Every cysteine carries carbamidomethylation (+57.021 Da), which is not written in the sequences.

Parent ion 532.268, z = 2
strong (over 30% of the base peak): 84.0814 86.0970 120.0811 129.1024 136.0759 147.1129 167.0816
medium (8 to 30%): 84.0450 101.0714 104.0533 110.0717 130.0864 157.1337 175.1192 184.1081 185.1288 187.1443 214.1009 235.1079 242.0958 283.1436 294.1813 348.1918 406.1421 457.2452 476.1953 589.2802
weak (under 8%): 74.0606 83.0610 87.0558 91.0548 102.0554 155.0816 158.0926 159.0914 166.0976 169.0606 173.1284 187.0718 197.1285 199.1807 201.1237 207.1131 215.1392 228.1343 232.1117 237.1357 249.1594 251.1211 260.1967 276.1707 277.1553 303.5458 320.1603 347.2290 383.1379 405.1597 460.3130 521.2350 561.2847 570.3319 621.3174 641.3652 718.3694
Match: QMYALYFK
Reliability: 0.99
Modifications: none | Calculated monoisotopic mass: 1062.5208 Da | Bond coverage: 5 of 7 | Species: Staphylococcus aureus | Neutral mass: 1062.521 Da
Annotation: 147.1129 y(1); 294.1813 y(2); 457.2452 y(3); 570.3319 y(4); 641.3652 y(5); 129.1024 y(1)-H2O; 130.0864 y(1)-NH3; 276.1707 y(2)-H2O; 277.1553 y(2)-NH3; 242.0958 b(2)-H2O; 405.1597 b(3)-H2O; 406.1421 b(3)-NH3; 476.1953 b(4)-H2O; 589.2802 b(5)-H2O; 101.0714 a(1); 232.1117 a(2); 157.1337 int(AL-CO); 185.1288 int(AL); 207.1131 int(YA-CO); 235.1079 int(YA); 348.1918 int(YAL); 84.0450 Imm-Q-NH3; 84.0814 Imm-K-NH3; 86.0970 Imm-L/I; 104.0533 Imm-M; 120.0811 Imm-F; 136.0759 Imm-Y

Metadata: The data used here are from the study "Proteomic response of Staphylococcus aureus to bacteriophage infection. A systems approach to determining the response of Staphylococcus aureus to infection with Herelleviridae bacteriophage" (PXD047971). The analysed material came from Staphylococcus aureus. The study asks how a phage-resistant clinical Staphylococcus aureus strain of sequence type 239 responds to infection with a Herelleviridae phage. Exponential cultures were either infected with phage vB_SauM-515A1 at MOI 10 or left uninfected for 30 min, in three biological replicates, and analysed by proteomics alongside transcriptomics. Sample conditions: strain: SA191REV (sequence type 239); material: cells; medium: LB. Digestion was done with trypsin. Run on Q Exactive HF.